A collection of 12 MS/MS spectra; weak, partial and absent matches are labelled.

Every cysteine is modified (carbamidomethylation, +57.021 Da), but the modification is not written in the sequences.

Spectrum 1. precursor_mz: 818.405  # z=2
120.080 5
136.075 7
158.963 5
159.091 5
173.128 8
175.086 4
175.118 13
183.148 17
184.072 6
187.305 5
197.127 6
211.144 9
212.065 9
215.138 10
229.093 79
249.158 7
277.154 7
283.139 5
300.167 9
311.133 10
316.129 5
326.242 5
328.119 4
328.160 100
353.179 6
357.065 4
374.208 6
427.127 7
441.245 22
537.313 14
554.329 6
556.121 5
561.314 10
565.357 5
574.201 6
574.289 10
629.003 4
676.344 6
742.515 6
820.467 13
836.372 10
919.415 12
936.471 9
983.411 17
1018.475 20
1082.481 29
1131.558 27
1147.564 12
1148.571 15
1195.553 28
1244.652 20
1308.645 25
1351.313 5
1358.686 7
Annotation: 175.118 = y1, 561.314 = y4, 676.344 = y5, 836.372 = y6, 983.411 = y7, 1082.481 = y8, 1195.553 = y9, 1308.645 = y10, 229.093 = b2, 328.160 = b3, 441.245 = b4, 554.329 = b5, 919.415 = y7-CH4SO, 1018.475 = y8-CH4SO, 1131.558 = y9-CH4SO, 1244.652 = y10-CH4SO, 212.065 = b2-NH3, 311.133 = b3-NH3, 300.167 = a3, 326.242 = internal VII
ID: NNVIIVM(ox)CDLCIR
ID confidence: firm
Close rivals: none
Formula: C67H118N20O21S3 | Calculated monoisotopic mass: 1634.7943 Da | Matched intensity: 65% | Taxon: Homo sapiens

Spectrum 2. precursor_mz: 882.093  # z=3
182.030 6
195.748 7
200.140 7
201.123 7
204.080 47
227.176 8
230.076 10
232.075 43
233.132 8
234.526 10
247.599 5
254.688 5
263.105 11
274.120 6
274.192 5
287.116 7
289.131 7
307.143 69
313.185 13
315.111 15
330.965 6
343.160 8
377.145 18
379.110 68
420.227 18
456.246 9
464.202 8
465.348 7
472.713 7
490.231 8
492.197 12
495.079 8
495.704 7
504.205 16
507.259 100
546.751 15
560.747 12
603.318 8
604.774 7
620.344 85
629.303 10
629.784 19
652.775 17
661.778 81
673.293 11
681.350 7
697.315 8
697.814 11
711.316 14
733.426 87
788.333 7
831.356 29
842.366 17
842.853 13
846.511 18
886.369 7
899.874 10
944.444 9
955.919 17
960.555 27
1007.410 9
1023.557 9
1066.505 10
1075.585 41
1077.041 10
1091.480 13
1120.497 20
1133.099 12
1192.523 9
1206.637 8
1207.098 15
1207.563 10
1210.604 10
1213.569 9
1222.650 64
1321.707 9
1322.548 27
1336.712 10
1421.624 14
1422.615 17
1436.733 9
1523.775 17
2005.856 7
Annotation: 307.143 = y2, 420.227 = y3, 507.259 = y4, 620.344 = y5, 733.426 = y6, 846.511 = y7, 960.555 = y8, 1075.585 = y9, 1222.650 = y10, 1321.707 = y11, 1436.733 = y12, 1523.775 = y13, 1133.099 = y20++, 232.075 = b2, 379.110 = b3, 492.197 = b4, 1007.410 = b9, 504.205 = b9++, 1120.497 = b10, 560.747 = b10++, 1322.548 = b12, 661.778 = b12++, 1421.624 = b13, 711.316 = b13++, 842.366 = b15++, 955.919 = b17++, 289.131 = y2-H2O, 490.231 = y4-NH3, 603.318 = y5-NH3, 315.111 = b3-CH4SO, 652.775 = b12-H2O++, 204.080 = a2, 464.202 = a4, 201.123 = internal IS, 227.176 = internal LI, 230.076 = internal DN, 263.105 = internal FD, 274.120 = internal LC, 343.160 = internal DNL, 377.145 = internal FDN, 456.246 = internal DNLI, 1422.615 = b13 isotope
ID: CAM(ox)ISAHYGLSDVFDNLIISLCK selected as M+1
ID confidence: firm
Close rivals: none
Formula: C115H183N29O36S3 | Calculated monoisotopic mass: 2642.2543 Da | Matched intensity: 74% | Taxon: Homo sapiens

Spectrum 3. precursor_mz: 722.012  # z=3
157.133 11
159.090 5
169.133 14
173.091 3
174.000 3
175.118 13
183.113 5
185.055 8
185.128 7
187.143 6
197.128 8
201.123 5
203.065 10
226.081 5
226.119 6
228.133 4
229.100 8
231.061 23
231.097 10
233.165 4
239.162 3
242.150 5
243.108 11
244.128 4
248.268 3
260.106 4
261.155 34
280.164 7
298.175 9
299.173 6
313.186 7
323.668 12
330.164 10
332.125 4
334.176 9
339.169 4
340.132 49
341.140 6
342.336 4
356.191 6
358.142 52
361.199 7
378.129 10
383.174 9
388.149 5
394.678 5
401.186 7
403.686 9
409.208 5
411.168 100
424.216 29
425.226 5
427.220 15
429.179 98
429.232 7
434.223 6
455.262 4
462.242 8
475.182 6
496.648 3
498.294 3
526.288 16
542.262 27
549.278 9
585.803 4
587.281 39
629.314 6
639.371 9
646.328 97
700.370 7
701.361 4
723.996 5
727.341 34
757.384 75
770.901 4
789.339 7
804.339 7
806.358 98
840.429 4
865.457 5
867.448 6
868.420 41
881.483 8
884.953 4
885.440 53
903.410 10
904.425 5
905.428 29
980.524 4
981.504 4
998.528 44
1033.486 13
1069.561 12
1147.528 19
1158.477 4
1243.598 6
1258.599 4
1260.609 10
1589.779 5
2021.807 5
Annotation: 175.118 = y1, 361.199 = y2, 462.242 = y3, 549.278 = y4, 646.328 = y5, 323.668 = y5++, 806.358 = y6, 403.686 = y6++, 905.428 = y7, 1033.486 = y8, 1147.528 = y9, 1260.609 = y10, 1589.779 = y13, 231.061 = b2, 378.129 = b3, 475.182 = b4, 804.339 = b7, 903.410 = b8, 1258.599 = b11, 789.339 = y6-NH3, 394.678 = y6-H2O++, 1243.598 = y10-NH3, 203.065 = a2, 280.164 = internal PVT-H2O, 298.175 = internal PVT, 330.164 = internal VTE, 356.191 = internal LNQ, 427.220 = internal PVTE, 429.232 = internal VTEV, 455.262 = internal VLNQ, 526.288 = internal PVTEV, 639.371 = internal PVTEVL, 159.090 = Imm-W, 904.425 = b8 isotope
ID: DDFPVTEVLNQVCPSTWR selected as M+1
ID confidence: firm
Close rivals: none
Formula: C95H143N25O31S | Calculated monoisotopic mass: 2162.0103 Da | Matched intensity: 34% | Taxon: Homo sapiens

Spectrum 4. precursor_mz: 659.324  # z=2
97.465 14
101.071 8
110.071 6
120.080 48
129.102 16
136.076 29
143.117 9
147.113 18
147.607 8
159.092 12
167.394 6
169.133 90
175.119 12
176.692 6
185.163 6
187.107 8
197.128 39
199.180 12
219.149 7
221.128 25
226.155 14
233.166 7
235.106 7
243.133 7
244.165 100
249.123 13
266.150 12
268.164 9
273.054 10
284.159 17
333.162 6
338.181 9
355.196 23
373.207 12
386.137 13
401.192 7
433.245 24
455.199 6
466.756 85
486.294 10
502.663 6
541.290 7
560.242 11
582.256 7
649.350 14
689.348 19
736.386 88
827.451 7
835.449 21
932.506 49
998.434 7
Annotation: 147.113 = y1, 244.165 = y2, 373.207 = y3, 333.162 = y5++, 835.449 = y7, 932.506 = y8, 466.756 = y8++, 129.102 = y1-H2O, 226.155 = y2-H2O, 355.196 = y3-H2O, 268.164 = internal PVA, 101.071 = Imm-Q, 136.076 = Imm-Y
ID: (ac)-DVQPVAYEEPK selected as M+1
ID confidence: firm
Close rivals: none
Formula: C59H89N13O21 | Calculated monoisotopic mass: 1315.6296 Da | Matched intensity: 39% | Taxon: Homo sapiens

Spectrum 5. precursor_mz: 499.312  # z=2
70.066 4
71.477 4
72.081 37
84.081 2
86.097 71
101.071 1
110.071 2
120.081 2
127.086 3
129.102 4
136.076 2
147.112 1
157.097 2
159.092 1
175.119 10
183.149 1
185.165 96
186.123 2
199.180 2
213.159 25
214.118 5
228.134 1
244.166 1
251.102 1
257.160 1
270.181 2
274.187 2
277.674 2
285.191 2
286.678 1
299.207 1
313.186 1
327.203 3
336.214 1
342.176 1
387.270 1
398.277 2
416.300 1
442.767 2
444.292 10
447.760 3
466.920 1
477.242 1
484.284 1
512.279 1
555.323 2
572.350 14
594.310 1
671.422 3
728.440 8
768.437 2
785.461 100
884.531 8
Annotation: -
ID: no confident match

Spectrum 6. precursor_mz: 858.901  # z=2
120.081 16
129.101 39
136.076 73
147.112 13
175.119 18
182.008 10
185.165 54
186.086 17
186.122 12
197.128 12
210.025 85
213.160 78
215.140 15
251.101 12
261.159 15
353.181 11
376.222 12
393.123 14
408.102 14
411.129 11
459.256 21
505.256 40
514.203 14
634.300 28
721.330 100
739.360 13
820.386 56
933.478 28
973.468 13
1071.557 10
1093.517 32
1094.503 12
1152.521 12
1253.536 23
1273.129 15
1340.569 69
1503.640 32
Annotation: 175.119 = y1, 505.256 = y4, 634.300 = y5, 721.330 = y6, 820.386 = y7, 933.478 = y8, 1093.517 = y9, 1253.536 = y10, 1340.569 = y11, 1503.640 = y12, 213.160 = b2, 376.222 = b3, 185.165 = a2, 251.101 = internal YS, 393.123 = internal YSC-H2O, 408.102 = internal SCC, 411.129 = internal YSC, 136.076 = Imm-Y, 1094.503 = y9 isotope
ID: VLYSCCLVSEGLCR selected as M+1
ID confidence: firm
Close rivals: none
Formula: C71H118N20O23S3 | Calculated monoisotopic mass: 1714.7841 Da | Matched intensity: 67% | Taxon: Homo sapiens

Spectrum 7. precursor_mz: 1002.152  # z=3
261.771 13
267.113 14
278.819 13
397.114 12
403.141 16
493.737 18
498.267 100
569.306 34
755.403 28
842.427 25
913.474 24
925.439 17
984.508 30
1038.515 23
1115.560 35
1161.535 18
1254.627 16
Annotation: -
ID: not identified

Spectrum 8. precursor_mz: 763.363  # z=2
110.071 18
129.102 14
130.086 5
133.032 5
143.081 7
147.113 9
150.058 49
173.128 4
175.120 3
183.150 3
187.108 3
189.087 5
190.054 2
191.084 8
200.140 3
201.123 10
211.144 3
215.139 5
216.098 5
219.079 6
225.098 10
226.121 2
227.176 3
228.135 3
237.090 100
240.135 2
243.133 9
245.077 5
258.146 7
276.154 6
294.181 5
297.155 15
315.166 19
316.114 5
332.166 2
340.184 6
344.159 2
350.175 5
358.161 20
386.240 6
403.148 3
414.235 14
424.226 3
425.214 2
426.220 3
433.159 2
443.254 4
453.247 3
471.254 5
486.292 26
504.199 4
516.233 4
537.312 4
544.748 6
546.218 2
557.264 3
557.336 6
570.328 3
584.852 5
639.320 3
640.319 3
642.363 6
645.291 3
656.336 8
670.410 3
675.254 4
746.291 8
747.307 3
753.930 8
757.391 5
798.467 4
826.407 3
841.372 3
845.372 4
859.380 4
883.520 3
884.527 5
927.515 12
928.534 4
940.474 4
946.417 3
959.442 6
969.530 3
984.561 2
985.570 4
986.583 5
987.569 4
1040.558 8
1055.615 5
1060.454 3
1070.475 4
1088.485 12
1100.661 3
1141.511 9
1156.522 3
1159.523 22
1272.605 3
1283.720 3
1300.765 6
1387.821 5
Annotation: -
ID: unassigned

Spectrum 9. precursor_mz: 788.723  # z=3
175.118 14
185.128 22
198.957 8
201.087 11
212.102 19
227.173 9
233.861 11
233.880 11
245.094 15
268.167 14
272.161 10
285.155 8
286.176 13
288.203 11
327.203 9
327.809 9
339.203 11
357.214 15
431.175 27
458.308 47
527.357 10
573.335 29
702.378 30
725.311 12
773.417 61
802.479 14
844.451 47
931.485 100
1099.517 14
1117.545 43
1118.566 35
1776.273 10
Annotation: 175.118 = y1, 288.203 = y2, 458.308 = y4, 573.335 = y5, 702.378 = y6, 773.417 = y7, 844.451 = y8, 931.485 = y9, 185.128 = b2, 286.176 = b3, 357.214 = b4, 1099.517 = b10, 268.167 = b3-H2O, 339.203 = b4-H2O, 201.087 = internal AE, 212.102 = internal PN, 227.173 = internal LI, 245.094 = internal PM(ox), 431.175 = internal PM(ox)W
ID: IATAPM(ox)WPNTFWSAAEDGLIR selected as M+1
ID confidence: firm
Close rivals: none
Formula: C108H159N27O31S | Calculated monoisotopic mass: 2362.1416 Da | Matched intensity: 73% | Taxon: Homo sapiens

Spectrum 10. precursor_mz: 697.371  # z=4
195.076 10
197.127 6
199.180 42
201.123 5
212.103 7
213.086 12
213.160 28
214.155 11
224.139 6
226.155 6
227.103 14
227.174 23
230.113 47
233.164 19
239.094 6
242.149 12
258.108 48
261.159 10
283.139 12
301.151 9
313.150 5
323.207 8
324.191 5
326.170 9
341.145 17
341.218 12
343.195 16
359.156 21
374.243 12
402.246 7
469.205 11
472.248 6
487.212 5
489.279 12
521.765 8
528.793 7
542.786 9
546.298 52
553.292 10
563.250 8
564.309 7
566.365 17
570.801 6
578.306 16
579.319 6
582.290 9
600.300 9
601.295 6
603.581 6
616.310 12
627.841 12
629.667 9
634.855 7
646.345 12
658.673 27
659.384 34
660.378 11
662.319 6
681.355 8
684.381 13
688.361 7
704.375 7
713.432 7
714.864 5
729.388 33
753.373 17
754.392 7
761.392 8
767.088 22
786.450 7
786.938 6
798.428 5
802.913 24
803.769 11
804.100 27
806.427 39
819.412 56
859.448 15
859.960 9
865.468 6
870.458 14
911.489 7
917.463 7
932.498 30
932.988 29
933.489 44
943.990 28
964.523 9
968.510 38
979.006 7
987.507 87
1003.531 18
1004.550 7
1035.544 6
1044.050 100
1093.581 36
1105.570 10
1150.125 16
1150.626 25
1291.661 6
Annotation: 402.246 = y4, 489.279 = y5, 546.298 = y6, 659.384 = y7, 819.412 = y8, 932.498 = y9, 1003.531 = y10, 570.801 = y11++, 806.427 = y15++, 870.458 = y16++, 943.990 = y17++, 629.667 = y17+++, 987.507 = y18++, 658.673 = y18+++, 1044.050 = y19++, 1093.581 = y20++, 729.388 = y20+++, 1150.125 = y21++, 767.088 = y21+++, 258.108 = b3, 359.156 = b4, 487.212 = b5, 600.300 = b6, 472.248 = y5-NH3, 979.006 = y18-NH3++, 1035.544 = y19-NH3++, 341.145 = b4-H2O, 469.205 = b5-H2O, 582.290 = b6-H2O, 681.355 = b7-H2O, 230.113 = a3, 201.123 = internal LS, 213.160 = internal LV, 214.155 = internal QL-CO, 242.149 = internal QL, 283.139 = internal ATQ-H2O, 301.151 = internal ATQ, 341.218 = internal QLV, 343.195 = internal TQL, 601.295 = b6 isotope, 660.378 = y7 isotope, 933.489 = y9 isotope, 1004.550 = y10 isotope, 1150.626 = y21++ isotope
ID: DAATQLVLSFQPRAFHALCLGSGGLR selected as M+1
ID confidence: firm
Close rivals: none
Formula: C123H197N37O35S | Calculated monoisotopic mass: 2784.4494 Da | Matched intensity: 62% | Taxon: Homo sapiens

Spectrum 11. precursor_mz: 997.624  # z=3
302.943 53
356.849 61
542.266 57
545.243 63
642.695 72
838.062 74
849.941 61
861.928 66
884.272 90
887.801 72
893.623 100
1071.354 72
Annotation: -
ID: unknown

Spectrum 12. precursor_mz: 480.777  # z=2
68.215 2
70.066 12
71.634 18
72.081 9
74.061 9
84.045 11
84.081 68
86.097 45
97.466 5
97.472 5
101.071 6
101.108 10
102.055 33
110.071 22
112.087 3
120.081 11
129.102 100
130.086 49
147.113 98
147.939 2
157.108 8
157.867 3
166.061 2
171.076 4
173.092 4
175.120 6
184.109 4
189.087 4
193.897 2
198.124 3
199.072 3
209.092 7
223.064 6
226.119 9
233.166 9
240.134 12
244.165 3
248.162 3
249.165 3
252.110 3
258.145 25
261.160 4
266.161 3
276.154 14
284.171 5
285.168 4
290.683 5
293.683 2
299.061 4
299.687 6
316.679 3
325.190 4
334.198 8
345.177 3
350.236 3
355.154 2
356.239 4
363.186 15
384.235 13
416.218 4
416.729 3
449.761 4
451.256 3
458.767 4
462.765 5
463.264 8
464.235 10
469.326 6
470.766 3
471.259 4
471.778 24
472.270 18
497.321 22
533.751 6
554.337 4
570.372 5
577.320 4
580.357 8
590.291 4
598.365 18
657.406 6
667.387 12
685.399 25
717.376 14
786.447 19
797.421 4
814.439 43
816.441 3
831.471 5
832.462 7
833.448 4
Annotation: -
ID: unassigned

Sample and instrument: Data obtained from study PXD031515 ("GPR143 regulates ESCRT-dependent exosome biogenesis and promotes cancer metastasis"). Derived from Homo sapiens. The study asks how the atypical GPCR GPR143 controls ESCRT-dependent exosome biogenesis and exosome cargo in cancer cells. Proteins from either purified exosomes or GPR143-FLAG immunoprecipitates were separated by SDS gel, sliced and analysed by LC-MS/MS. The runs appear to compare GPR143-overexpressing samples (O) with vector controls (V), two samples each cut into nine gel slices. The mass spectrometer was Q Exactive.